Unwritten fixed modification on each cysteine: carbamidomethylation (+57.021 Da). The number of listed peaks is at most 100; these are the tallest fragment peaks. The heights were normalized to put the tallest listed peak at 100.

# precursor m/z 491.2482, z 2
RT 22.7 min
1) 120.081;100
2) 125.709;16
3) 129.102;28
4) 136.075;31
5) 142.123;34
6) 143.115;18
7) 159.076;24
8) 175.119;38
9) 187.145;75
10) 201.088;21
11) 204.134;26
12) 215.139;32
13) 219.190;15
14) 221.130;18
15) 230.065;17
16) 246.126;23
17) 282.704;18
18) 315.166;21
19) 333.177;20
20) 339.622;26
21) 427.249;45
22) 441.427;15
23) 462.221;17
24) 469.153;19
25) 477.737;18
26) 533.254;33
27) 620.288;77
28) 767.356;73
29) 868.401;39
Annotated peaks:
204.13: y2
333.18: y3
462.22: y4
533.25: y5
620.29: y6
767.36: y7
868.40: y8
215.14: b2
129.10: y1-H2O
315.17: y3-H2O
187.15: a2
159.08: internal-SA
201.09: internal-AE
120.08: F immonium
Suggested sequence: LTFSAEEGK, near certain
PTMs: none | Elemental formula: C43H68N10O16 | Calculated mass: 980.4815 Da | Precursor error: +0.4 ppm | Explained intensity: 63% | Organism: Olea europaea | Order not fixed by the main ion series: G8-K9

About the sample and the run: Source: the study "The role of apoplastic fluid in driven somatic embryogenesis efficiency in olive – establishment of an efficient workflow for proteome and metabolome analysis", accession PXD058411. The sample material stems from Olea europaea subsp. europaea. Proteins were digested with trypsin. The experiment used Orbitrap Exploris 240 as its mass spectrometer.